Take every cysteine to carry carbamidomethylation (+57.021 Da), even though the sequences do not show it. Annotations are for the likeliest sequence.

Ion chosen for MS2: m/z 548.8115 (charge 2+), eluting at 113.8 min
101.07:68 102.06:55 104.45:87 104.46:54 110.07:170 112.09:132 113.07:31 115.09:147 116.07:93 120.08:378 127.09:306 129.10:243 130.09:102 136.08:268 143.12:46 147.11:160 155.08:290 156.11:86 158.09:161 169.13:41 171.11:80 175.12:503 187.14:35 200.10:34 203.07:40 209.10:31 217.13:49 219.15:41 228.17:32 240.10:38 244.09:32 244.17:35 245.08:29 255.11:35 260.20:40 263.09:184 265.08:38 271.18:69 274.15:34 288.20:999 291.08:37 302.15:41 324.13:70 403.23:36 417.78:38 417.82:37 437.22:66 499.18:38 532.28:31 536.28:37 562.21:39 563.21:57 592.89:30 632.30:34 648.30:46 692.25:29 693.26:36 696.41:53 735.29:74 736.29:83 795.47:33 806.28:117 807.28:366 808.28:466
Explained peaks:
y1: 147.11
y2: 260.20
y6: 696.41
y7: 795.47
b2: 155.08
b3: 302.15
y1-H2O: 129.10
y1-NH3: 130.09
a2: 127.09
a3: 274.15
internal-DAH: 324.13
internal-DAHL: 437.22
immonium H: 110.07
immonium F: 120.08
Peptide: GPFVDAHLIK (firm)
Calculated mass: 1095.6077 Da; Precursor error: +0.7 ppm; Explained intensity: 28%; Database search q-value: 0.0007; Measured neutral mass: 1095.608 Da; Residues the ladder does not order: G1-P2, D5-L8

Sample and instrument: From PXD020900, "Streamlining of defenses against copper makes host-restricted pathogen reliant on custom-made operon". Sample species: Bordetella bronchiseptica. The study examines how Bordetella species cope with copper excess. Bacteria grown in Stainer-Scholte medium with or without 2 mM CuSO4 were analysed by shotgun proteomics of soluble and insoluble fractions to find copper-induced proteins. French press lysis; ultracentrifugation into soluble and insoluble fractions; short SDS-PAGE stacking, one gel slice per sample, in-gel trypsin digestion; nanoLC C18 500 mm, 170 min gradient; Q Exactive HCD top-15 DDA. Sample conditions: material: cells; medium: Stainer-Scholte medium. The proteins underwent trypsin digestion. MS instrument: Q Exactive.